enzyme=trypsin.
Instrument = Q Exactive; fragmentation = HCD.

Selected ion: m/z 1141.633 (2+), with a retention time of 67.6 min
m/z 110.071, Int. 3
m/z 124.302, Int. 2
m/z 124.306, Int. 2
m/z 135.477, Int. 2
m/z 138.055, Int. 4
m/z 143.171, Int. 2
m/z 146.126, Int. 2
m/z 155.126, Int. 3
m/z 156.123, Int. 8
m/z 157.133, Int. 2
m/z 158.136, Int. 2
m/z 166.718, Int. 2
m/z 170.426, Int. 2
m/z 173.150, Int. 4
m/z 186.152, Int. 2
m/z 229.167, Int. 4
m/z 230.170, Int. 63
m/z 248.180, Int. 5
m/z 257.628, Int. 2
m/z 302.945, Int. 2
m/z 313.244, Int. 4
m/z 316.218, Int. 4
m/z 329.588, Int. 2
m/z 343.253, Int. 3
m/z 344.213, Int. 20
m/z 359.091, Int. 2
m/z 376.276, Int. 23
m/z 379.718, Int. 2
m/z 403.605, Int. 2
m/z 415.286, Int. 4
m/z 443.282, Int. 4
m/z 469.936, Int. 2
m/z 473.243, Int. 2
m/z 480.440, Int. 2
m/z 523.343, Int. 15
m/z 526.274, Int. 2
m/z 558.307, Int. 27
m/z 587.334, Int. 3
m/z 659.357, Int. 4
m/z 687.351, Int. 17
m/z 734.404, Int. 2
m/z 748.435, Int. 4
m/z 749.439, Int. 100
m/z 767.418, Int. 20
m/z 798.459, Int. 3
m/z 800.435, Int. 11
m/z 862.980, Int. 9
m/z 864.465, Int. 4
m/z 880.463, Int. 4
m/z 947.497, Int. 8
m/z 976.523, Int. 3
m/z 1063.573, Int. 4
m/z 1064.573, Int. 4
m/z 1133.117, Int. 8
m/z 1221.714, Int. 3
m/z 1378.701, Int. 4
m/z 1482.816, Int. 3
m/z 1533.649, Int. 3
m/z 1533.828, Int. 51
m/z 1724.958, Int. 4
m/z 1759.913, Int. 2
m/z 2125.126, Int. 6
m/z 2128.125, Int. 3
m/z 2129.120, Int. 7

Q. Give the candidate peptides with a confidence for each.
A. [+229.1629]-NVDELFNK[+229.1629]DPEFK[+229.1629] [99%]

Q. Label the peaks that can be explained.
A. whole tag 230.170, a1 316.218, b1 344.213, y1 376.276, a2 415.286, b2 443.282, y2 523.343, b3 558.307, int. NK[+229.1629]D 587.334, a4 659.357, b4 687.351, int. FNK[+229.1629]D 734.404, y4 749.439, b9^2+ 767.418, y9^2+ 798.459, b5 800.435, y10^2+ 862.980, y5 864.465, b11^2+ 880.463, b6 947.497, prec-NH3^2+ 1133.117, y6 1221.714, y8 1482.816, b9 1533.828, y10 1724.958, b11 1759.913

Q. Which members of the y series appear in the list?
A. y1, y2, y4, y5, y6, y8, y9 and y10.

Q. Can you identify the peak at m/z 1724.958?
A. The peak at m/z 1724.958 is assigned to y10, which represents the last 10 residues (ELFNKDPEFK), charge 1+.

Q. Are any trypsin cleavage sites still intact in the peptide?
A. 1, after K8.